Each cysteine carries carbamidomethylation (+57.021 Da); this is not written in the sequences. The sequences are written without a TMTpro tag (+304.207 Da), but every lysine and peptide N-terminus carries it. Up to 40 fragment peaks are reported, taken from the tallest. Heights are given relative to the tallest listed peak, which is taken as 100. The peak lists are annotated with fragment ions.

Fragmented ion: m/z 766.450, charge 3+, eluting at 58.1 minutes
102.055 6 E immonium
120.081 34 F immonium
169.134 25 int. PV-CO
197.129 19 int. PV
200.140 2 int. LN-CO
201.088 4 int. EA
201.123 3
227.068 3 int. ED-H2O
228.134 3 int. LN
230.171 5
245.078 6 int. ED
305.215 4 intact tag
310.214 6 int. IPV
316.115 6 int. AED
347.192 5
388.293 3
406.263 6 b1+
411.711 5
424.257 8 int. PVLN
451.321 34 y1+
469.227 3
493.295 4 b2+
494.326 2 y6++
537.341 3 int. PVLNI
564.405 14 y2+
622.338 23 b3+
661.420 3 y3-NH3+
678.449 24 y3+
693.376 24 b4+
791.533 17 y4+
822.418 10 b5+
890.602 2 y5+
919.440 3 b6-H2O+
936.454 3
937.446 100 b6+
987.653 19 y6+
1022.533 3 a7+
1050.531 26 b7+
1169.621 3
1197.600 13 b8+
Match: TSEAEDIFIPVLNIK (0.99)
Mods: only the fixed ones
Molecular formula: C93[13C]14H175N19[15N]4O31
Calculated mass: 2296.3175 Da
Matched intensity: 94%
Bond coverage: 14 of 14
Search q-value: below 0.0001
Protein match: Exopolyphosphatase PRUNE1 (Prune1, Q8BIW1)
Location: 45-59
Taxon: Mus musculus
Order not fixed by the main ion series: none

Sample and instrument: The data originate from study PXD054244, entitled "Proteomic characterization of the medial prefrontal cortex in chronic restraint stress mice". The sample material stems from Mus musculus. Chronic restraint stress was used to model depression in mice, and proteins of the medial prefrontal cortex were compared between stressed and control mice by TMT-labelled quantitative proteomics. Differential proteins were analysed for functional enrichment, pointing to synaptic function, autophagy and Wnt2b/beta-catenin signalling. Experimental condition: material: medial prefrontal cortex. Digestion: trypsin. Tandem mass spectra were obtained on Orbitrap Fusion Lumos.